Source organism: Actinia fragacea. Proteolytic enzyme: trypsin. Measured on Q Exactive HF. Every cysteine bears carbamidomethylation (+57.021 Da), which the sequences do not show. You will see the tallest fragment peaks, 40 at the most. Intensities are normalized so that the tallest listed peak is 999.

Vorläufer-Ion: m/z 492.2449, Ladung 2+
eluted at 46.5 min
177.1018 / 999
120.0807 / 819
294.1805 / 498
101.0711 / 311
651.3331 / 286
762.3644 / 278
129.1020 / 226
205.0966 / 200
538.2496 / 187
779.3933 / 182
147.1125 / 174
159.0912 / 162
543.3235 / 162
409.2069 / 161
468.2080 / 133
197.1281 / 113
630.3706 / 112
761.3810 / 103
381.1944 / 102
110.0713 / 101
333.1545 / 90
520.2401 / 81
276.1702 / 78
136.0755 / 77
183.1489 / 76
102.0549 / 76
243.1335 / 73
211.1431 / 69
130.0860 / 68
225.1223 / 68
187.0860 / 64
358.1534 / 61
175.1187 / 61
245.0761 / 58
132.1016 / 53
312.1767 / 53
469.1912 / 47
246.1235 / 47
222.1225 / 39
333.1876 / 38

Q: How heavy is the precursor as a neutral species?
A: The value is 982.475 Da, the product of (m/z − 1.00728) and 2.

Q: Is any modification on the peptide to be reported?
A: Nope.

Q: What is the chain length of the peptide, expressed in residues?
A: Its length is 8 residues.

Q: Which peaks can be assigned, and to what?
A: 147.11 = y(1) | 294.18 = y(2) | 409.21 = y(3) | 538.25 = y(4) | 651.33 = y(5) | 779.39 = y(6) | 205.10 = b(2) | 333.15 = b(3) | 129.10 = y(1)-H2O | 130.09 = y(1)-NH3 | 276.17 = y(2)-H2O | 520.24 = y(4)-H2O | 761.38 = y(6)-H2O | 762.36 = y(6)-NH3 | 381.19 = y(6)-H2O(2+) | 187.09 = b(2)-H2O | 177.10 = a(2) | 225.12 = LE-H2O internal | 243.13 = LE internal | 245.08 = ED internal | 101.07 = imm Q | 102.05 = imm E | 120.08 = imm F

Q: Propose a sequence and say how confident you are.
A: GFQLEDFK, 0.99

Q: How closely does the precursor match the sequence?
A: Using the theoretical m/z of 492.2453, one obtains an error of -0.8 ppm.

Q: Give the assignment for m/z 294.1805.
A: Assignment for m/z 294.1805: y(2), i.e. the last 2 residues (FK), charge 1+.

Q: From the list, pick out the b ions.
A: b2 and b3.